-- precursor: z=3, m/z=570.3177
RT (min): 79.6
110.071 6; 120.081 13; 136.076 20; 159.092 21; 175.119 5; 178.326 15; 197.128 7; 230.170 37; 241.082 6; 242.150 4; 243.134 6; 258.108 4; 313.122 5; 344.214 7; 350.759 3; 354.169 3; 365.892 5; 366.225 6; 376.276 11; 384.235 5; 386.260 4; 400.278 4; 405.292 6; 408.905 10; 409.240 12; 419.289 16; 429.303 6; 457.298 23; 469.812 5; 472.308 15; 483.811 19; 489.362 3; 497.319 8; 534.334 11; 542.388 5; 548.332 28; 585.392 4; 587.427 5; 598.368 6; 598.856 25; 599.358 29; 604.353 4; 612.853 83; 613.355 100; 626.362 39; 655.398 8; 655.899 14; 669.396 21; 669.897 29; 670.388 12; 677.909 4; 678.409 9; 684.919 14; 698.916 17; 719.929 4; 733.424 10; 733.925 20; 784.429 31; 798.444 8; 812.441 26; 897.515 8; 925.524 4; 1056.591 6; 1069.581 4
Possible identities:
- RNLIEWLNK[TMT6plex]YM (99%)
Precursor error: -1.2 ppm
Bond coverage: 6 of 10
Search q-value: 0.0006
Source protein: Carboxymethylenebutenolidase homolog (CMBL, Q96DG6)
Residues the ladder does not order: R1-L3, N8-K9, Y10-M11
Peaks accounted for: imm. Y (136.076) | imm. W (159.092) | cleaved tag (230.170) | y2 (313.122) | b3-H2O (366.225) | b3 (384.235) | b4 (497.319) | LNK[TMT6plex] internal (585.392) | a5 (598.368) | b5 (626.362) | b9++ (698.916) | y4 (784.429) | b6 (812.441) | y5 (897.515) | b7 (925.524)

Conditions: The sample derives from Homo sapiens. Proteins extracted in 8 M urea, reduced, alkylated, trypsin digested 14 h, TMT sixplex labelled, pooled, desalted, HPLC fractionated; nano-LC-MS/MS on Orbitrap Fusion Lumos in data-dependent acquisition. Experimental condition: material: cultured cells. Protein digestion was performed with trypsin. Instrument: Orbitrap Fusion Lumos, HCD.